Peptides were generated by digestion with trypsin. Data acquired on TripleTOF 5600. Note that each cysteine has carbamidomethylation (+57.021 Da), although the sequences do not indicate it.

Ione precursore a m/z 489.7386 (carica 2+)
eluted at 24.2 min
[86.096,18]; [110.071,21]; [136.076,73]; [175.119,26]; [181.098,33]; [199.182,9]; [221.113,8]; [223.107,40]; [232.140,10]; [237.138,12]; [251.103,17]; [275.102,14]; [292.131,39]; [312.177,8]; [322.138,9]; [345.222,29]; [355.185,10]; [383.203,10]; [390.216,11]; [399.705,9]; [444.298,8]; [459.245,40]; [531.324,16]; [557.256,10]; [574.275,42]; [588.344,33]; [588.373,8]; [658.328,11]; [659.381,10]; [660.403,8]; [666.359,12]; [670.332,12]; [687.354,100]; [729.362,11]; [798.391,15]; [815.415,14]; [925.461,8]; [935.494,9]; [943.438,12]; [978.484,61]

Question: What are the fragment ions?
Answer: 86.10 = immonium L/I, 110.07 = immonium H, 136.08 = immonium Y, 175.12 = y1, 275.10 = b2-NH3, 292.13 = b2, 312.18 = y2, 399.71 = y6-NH3 2+, 459.25 = y3, 557.26 = y4-NH3, 574.28 = y4, 670.33 = y5-NH3, 687.35 = y5, 798.39 = y6-NH3, 815.42 = y6, 978.48 = precursor

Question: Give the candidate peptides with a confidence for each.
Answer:
#1 YQLDFHR (very likely, 90%)